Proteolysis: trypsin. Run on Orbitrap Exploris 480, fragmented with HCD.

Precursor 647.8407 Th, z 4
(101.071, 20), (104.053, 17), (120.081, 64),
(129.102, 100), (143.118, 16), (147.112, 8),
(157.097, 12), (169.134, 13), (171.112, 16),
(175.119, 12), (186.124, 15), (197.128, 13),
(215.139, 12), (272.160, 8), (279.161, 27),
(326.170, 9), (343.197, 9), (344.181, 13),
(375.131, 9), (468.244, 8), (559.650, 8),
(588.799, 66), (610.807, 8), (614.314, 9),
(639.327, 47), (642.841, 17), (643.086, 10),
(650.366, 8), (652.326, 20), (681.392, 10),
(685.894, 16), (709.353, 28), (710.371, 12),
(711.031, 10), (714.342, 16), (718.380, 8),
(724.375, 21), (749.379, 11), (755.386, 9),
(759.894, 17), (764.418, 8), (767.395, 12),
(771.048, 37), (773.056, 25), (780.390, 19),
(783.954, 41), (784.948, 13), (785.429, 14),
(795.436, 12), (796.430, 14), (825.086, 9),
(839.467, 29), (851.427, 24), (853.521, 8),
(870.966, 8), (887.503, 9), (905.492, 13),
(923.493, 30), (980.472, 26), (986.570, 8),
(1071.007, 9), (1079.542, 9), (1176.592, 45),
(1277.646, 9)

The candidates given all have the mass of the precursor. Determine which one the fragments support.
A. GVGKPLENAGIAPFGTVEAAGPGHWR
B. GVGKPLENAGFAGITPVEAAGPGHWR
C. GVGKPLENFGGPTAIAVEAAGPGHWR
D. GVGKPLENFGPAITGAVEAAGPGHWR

B fits best. Per candidate, the matched b and y ions number 11 for A, 17 for B, 11 for C and 10 for D.

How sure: confident, 99%
Interpreted peaks:
175.119,y1
652.326,y5
709.353,y6
780.390,y7
851.427,y8
980.472,y9
1079.542,y10
1176.592,y11
588.799,y11^2+
1277.646,y12
639.327,y12^2+
724.375,y14^2+
759.894,y15^2+
157.097,b2
681.392,b7
795.436,b8
923.493,b10
905.492,b10-H2O
796.430,b17-NH3^2+
129.102,a2
186.124,a3
143.118,internal GI-CO
169.134,internal PV-CO
171.112,internal GI
197.128,internal PV
215.139,internal IT
272.160,internal GIT
326.170,internal PVE
343.197,internal AGIT
468.244,internal PVEAA
120.081,imm F